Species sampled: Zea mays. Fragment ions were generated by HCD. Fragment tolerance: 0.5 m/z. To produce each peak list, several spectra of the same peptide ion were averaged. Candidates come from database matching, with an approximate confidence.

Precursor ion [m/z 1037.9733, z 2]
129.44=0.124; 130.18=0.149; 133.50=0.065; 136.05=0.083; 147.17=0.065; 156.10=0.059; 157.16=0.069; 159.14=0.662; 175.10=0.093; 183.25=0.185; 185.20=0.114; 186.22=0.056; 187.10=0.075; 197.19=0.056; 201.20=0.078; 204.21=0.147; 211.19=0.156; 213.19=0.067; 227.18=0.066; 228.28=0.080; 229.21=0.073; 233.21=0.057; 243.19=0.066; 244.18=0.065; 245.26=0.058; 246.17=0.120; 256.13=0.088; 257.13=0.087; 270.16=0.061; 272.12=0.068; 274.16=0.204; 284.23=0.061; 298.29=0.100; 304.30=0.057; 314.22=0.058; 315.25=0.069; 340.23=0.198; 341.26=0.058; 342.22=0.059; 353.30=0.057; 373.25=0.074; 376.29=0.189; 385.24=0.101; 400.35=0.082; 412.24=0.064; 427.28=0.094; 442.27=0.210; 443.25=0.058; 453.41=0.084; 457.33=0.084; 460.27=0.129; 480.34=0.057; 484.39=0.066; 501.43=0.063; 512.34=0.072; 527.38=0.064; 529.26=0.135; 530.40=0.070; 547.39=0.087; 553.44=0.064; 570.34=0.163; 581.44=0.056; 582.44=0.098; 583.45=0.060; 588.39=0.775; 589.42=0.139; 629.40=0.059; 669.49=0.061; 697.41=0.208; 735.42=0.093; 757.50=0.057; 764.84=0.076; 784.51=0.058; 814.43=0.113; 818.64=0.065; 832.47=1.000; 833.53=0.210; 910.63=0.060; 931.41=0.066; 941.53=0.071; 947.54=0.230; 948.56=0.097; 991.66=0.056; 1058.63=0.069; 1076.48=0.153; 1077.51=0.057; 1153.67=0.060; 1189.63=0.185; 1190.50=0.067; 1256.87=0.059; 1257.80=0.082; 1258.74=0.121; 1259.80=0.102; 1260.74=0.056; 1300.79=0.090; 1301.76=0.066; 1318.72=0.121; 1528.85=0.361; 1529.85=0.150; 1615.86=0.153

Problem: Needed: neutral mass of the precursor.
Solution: Evaluating 2 × (m/z − 1.00728) gives 2073.932 Da.

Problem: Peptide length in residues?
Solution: 18 residues long.

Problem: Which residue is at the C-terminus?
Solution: Residue: lysine (K).

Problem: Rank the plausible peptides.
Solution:
* WSWSPLELEDPFPDGDGK, probability 99%

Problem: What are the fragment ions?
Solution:
y1 147.17
y2 204.21
y4 376.29
y6 588.39
y7 735.42
y8 832.47
y9 947.54
y10 1076.48
y11 1189.63
y12 1318.72
y14 1528.85
y15 1615.86
b2 274.16
b3 460.27
b4 547.39
b6 757.50
y1-NH3 130.18
y2-NH3 187.10
y6-H2O 570.34
y8-H2O 814.43
y10-H2O 1058.63
b2-H2O 256.13
b3-H2O 442.27
b4-H2O 529.26
a2 246.17
y6 isotope 589.42
y8 isotope 833.53
y9 isotope 948.56
y10 isotope 1077.51
y11 isotope 1190.50
y14 isotope 1529.85